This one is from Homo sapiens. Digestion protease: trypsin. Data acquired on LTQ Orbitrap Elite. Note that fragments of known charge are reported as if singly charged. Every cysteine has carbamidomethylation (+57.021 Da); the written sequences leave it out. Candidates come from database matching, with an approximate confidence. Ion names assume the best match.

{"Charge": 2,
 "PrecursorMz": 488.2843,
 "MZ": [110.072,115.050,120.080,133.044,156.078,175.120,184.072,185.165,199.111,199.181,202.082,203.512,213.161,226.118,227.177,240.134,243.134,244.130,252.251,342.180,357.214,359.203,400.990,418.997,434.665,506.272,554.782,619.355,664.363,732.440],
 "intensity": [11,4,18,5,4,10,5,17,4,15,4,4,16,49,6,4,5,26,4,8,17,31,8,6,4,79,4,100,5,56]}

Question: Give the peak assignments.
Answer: [(175.120, "y1"), (359.203, "y3"), (506.272, "y4"), (619.355, "y5"), (732.440, "y6"), (244.130, "b3"), (357.214, "b4"), (342.180, "y3-NH3"), (226.118, "b3-H2O"), (185.165, "int. VL-CO"), (199.181, "int. LL-CO"), (213.161, "int. VL"), (227.177, "int. LL"), (120.080, "imm F")]

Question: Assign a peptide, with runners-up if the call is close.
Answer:
  GSVLLFPSR | 99%

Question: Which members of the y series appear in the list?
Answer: y1, y3, y4, y5 and y6.

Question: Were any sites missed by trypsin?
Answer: No missed sites.